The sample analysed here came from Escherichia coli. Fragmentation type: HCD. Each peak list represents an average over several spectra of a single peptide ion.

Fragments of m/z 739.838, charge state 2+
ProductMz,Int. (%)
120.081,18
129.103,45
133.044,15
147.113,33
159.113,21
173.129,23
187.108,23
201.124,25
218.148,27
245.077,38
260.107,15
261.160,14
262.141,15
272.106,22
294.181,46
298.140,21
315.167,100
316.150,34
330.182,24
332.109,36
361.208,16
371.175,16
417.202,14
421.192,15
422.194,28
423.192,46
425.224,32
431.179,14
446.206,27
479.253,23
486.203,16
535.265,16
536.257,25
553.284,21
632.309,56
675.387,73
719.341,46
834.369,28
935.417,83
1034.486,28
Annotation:
- 147.11: y1+
- 262.14: y2+
- 361.21: y3+
- 632.31: y5+
- 719.34: y6+
- 834.37: y7+
- 935.42: y8+
- 1034.49: y9+
- 201.12: b2+
- 316.15: b3+
- 129.10: y1-H2O+
- 298.14: b3-H2O+
- 173.13: a2+
- 332.11: int(SDE)
- 371.18: int(PM(+43.01)V)
- 431.18: int(SDEV)
- 486.20: int(PM(+43.01)VD)
Sequence: LSDEVTDSPM(+43.01)VDK (almost certain)
Modifications: carbamylation on M10
Chemical formula: C60H99N15O26S
Monoisotopic mass: 1477.6606 Da
Matched intensity: 44%
Protein: MltA-interacting protein (mipA, P0A908)
Taxon: Escherichia coli